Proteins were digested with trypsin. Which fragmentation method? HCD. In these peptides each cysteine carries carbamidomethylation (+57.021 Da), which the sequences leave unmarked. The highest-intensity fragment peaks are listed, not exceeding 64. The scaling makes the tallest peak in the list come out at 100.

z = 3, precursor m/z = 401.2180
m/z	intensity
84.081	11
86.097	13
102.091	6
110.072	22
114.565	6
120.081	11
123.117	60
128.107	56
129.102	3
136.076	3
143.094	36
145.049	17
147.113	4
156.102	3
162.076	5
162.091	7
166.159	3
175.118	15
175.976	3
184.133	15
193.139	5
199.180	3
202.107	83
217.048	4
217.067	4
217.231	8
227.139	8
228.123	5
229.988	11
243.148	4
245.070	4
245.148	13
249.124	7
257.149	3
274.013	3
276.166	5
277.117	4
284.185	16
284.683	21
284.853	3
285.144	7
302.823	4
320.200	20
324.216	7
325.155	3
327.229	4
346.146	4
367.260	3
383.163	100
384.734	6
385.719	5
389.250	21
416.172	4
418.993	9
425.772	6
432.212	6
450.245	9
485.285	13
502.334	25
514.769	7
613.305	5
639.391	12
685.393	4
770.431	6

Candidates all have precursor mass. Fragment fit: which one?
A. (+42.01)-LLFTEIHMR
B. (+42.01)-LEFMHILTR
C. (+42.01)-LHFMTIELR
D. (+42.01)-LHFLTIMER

(+42.01)-LEFMHILTR, option B. b and y ions with a match: 2 for A, 11 for B, 2 for C and 2 for D.

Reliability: very likely
Fragment ions: 86.10 (imm. L/I), 110.07 (imm. H), 120.08 (imm. F), 128.11 (a1), 156.10 (b1), 175.12 (y1), 257.15 (a2), 276.17 (y2), 285.14 (b2), 320.20 (y5(2+)), 385.72 (y6(2+)), 389.25 (y3), 416.17 (int(FMH)), 432.21 (b3), 450.25 (y7-H2O(2+)), 502.33 (y4), 514.77 (y8-H2O(2+)), 639.39 (y5), 770.43 (y6)